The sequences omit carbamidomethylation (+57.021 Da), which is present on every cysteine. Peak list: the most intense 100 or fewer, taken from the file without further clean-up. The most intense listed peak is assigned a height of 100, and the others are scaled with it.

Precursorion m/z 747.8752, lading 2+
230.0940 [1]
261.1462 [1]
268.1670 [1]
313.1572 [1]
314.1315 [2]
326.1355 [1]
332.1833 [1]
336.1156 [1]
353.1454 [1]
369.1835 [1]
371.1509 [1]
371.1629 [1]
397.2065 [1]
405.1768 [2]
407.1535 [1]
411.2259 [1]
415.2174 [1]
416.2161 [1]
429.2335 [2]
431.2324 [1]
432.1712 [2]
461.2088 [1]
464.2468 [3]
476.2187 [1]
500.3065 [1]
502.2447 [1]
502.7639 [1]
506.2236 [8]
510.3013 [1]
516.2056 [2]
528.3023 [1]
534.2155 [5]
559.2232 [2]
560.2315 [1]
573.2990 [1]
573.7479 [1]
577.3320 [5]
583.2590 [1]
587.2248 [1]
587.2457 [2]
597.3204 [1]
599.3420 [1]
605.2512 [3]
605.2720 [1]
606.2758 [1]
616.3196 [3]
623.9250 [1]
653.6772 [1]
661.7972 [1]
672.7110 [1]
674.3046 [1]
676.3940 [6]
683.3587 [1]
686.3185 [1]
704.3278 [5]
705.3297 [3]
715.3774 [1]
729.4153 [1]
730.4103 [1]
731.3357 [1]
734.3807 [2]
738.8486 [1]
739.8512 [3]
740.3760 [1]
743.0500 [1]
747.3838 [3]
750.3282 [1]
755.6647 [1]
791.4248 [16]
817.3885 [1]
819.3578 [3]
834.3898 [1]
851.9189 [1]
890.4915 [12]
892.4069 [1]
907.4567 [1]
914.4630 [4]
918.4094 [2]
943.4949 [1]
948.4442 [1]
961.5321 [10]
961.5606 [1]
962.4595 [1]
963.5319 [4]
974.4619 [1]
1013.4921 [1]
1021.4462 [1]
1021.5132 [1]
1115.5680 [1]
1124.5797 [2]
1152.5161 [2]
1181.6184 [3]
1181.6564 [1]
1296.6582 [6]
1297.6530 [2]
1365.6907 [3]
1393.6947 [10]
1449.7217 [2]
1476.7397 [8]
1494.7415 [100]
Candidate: TPDGYAVDVLTTSR (prob. 0.99)
PTMs: none | Chemical formula: C64H103N17O24 | Monoisotopic mass: 1493.7362 Da | Mass error: -0.2 ppm | Intensity explained: 70% | Organism: Caulobacter vibrioides | Precursor neutral mass: 1493.736 Da | Residues the ladder does not order: T11-R14
Fragment matches: 464.2468 -> y4, 577.3320 -> y5, 676.3940 -> y6, 791.4248 -> y7, 890.4915 -> y8, 961.5321 -> y9, 1124.5797 -> y10, 1181.6184 -> y11, 1296.6582 -> y12, 1393.6947 -> y13, 314.1315 -> b3, 371.1509 -> b4, 534.2155 -> b5, 605.2512 -> b6, 704.3278 -> b7, 819.3578 -> b8, 918.4094 -> b9, 353.1454 -> b4-H2O, 516.2056 -> b5-H2O, 587.2457 -> b6-H2O, 686.3185 -> b7-H2O, 1013.4921 -> b10-H2O, 506.2236 -> a5, 1494.7415 -> precursor, 407.1535 -> DGYA internal, 429.2335 -> DVLT internal, 705.3297 -> b7 isotope, 1297.6530 -> y12 isotope

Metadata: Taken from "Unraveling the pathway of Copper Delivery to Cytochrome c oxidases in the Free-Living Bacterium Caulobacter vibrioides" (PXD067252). Taxon: Caulobacter vibrioides NA1000. Recorded for this sample: strain: NA1000; material: whole cells. Digestion enzyme: trypsin. Run on timsTOF Pro.